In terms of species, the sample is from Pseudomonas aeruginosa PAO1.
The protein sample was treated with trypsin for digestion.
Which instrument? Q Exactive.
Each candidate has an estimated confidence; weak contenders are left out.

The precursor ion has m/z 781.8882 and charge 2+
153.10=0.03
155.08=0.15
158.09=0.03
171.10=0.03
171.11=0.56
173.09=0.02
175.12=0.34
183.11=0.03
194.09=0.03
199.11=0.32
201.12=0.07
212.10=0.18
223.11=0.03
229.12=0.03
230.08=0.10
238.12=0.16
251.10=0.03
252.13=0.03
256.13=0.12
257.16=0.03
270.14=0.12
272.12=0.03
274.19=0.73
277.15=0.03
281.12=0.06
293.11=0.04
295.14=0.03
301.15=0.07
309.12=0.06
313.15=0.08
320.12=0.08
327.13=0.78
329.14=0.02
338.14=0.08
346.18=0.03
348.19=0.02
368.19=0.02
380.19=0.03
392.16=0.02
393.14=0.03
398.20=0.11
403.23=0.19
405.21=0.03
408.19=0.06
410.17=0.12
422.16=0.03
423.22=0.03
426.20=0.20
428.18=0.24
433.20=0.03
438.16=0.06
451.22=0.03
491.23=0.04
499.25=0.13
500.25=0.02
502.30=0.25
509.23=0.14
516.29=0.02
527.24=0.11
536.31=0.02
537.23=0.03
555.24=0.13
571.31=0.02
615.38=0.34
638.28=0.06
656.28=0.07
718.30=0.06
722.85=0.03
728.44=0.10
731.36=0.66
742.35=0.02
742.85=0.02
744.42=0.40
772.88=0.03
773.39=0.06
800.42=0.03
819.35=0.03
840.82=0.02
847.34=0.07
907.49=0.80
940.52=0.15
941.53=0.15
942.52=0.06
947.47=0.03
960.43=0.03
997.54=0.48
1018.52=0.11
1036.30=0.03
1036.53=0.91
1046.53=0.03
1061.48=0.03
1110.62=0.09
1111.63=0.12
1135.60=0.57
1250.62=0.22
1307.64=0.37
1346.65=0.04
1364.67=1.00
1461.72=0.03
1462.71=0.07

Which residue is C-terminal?
R, that is, arginine.

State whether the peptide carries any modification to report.
Nope.

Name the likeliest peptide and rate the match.
TPGGDVEYEIVEVR
Chance of being right: 0.99

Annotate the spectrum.
155.08 int. PG
158.09 y1-NH3
171.11 a2
175.12 y1
199.11 b2
201.12 int. VE-CO
212.10 int. PGG
229.12 int. VE
230.08 int. GGD
238.12 b3-H2O
256.13 b3
257.16 y2-NH3
272.12 int. GDV
274.19 y2
293.11 int. EY
295.14 b4-H2O
313.15 b4
327.13 int. PGGD
329.14 int. GGDV
403.23 y3
410.17 b5-H2O
422.16 int. EYE
426.20 int. PGGDV
428.18 b5
499.25 a6
502.30 y4
509.23 b6-H2O
527.24 b6
555.24 int. PGGDVE
615.38 y5
638.28 b7-H2O
656.28 b7
722.85 y13-NH3²⁺
731.36 y13²⁺
744.42 y6
772.88 prec-H2O²⁺
819.35 b8
907.49 y7
1018.52 y8-H2O
1036.53 y8
1061.48 b10
1135.60 y9
1250.62 y10
1307.64 y11
1346.65 y12-H2O
1364.67 y12
1461.72 y13

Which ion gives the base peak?
The peak at m/z 1364.67 is y12: the last 12 residues (GGDVEYEIVEVR), charge 1+.